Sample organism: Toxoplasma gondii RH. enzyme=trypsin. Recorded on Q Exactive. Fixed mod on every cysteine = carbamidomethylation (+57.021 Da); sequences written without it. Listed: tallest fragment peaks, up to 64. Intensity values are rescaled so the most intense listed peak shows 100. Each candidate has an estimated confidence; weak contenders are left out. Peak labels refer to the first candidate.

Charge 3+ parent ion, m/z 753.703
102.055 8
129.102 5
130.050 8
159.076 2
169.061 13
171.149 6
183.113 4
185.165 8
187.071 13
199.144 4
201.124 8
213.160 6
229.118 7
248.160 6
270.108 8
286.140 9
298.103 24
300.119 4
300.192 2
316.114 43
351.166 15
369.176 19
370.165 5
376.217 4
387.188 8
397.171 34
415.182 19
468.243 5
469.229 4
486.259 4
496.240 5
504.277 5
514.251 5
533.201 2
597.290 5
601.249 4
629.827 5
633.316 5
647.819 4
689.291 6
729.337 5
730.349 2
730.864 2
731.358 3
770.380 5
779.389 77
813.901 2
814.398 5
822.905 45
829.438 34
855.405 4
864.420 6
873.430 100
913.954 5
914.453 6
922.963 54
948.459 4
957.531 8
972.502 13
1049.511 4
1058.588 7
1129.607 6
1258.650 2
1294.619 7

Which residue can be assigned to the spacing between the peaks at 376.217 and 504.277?
The gap is 128.060, which matches glutamine (Q), residue mass 128.059.

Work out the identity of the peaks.
y(16)++ 873.430
y(14)++ 779.389
y(17)++ 922.963
y(15)++ 822.905
b(3) 316.114
y(7) 829.438
b(4)-H2O 397.171
b(3)-H2O 298.103
b(4) 415.182
y(18)++ 972.502
b(2)-H2O 169.061
b(2) 187.071
int. GEV 286.140
a(1) 102.055
a(4) 387.188
int. VT 201.124
y(8) 957.531
y(9) 1058.588
int. EV 229.118
y(16)-H2O++ 864.420
y(17)-NH3++ 914.453
int. VV-CO 171.149
y(2) 248.160
y(10) 1129.607
y(5) 633.316
y(17)-H2O++ 913.954
y(11)++ 629.827
y(4) 504.277
y(15)-NH3++ 814.398
y(14)-H2O++ 770.380
b(6)-H2O 597.290
b(5) 514.251
y(1)-H2O 129.102
b(5)-H2O 496.240
int. PSD 300.119
int. VV 199.144
int. PSDEAT 601.249
y(3) 376.217
int. VT-H2O 183.113
b(16)++ 813.901
a(2) 159.076
y(13)++ 730.864
y(11) 1258.650
int. VVT 300.192

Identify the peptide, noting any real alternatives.
EGEVVTSPSDEATKPVEQQTK (confidence 99%)

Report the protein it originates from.
Uncharacterized protein (BN1205_003050, V4ZGE3), residues 455 to 475.